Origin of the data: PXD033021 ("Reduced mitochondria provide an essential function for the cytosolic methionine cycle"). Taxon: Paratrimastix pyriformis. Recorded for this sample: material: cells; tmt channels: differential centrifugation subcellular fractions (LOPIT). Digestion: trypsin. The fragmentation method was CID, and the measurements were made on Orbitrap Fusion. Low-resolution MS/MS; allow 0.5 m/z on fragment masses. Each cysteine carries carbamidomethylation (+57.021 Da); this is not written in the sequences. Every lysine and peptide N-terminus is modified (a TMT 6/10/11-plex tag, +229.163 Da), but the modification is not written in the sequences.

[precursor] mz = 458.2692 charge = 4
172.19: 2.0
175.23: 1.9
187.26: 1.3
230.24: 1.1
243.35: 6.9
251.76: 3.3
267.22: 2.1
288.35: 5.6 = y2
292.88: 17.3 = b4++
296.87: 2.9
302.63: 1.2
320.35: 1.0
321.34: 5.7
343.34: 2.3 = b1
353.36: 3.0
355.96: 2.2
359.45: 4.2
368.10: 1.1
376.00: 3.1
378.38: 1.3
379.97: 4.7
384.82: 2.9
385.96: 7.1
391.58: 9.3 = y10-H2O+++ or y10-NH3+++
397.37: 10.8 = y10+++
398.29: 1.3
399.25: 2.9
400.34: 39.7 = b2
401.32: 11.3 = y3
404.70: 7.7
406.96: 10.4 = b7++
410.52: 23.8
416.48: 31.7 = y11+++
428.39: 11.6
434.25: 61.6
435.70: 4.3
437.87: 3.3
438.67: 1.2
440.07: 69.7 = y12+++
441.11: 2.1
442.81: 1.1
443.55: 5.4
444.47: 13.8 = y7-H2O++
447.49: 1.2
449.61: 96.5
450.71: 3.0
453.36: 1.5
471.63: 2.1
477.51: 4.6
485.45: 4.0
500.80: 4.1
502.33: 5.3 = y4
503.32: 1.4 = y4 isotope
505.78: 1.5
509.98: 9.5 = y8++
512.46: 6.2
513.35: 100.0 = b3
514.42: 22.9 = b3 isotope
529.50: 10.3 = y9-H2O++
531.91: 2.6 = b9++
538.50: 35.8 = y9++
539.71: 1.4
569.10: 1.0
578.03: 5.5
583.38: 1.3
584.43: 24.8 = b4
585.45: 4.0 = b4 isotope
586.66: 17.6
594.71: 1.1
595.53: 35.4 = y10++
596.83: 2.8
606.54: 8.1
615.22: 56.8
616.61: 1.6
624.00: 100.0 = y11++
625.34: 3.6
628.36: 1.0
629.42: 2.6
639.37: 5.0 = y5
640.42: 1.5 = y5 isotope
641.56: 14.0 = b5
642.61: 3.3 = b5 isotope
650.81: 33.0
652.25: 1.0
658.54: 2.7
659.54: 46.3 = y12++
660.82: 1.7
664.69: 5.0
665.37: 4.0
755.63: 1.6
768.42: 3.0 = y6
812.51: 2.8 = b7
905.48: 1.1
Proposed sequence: LGIAGNGLHEHTILR, probability 99%
Mods: only the fixed ones; Precursor mass error: +0.1 ppm; Bond coverage: 12 of 14; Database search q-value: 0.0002; Taxon: Paratrimastix pyriformis; Measured neutral mass: 1829.048 Da; Order not shown by the fragments: L8-H9, L14-R15